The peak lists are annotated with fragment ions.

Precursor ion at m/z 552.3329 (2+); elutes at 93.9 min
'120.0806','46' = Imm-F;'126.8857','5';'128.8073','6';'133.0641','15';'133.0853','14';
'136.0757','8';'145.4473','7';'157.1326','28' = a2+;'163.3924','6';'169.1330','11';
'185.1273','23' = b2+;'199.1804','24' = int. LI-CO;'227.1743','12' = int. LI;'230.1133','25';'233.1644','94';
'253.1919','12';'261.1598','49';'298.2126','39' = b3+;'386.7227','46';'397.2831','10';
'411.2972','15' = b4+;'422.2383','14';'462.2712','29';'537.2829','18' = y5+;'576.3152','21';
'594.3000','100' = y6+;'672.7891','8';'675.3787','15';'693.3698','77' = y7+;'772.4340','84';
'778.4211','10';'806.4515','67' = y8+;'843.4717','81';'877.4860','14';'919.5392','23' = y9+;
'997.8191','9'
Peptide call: ALILVGGFGTR
Est. probability: 0.99
Intensity explained: 44%; Measured neutral mass: 1102.651 Da
Looks chimeric with: FLAPVNPFAK (2+), giving 261.1598 is b2+, 462.2712 is y4+, 576.3152 is y5+, 675.3787 is y6+, 772.4340 is y7+, 843.4717 is y8+

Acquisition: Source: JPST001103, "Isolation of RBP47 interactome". The sample under study is from Arabidopsis thaliana. Recorded for this sample: material: leaf; extract: anti-GFP immunoprecipitate, on-bead tryptic digest. Cleaved with trypsin. Instrument of acquisition: LTQ Orbitrap.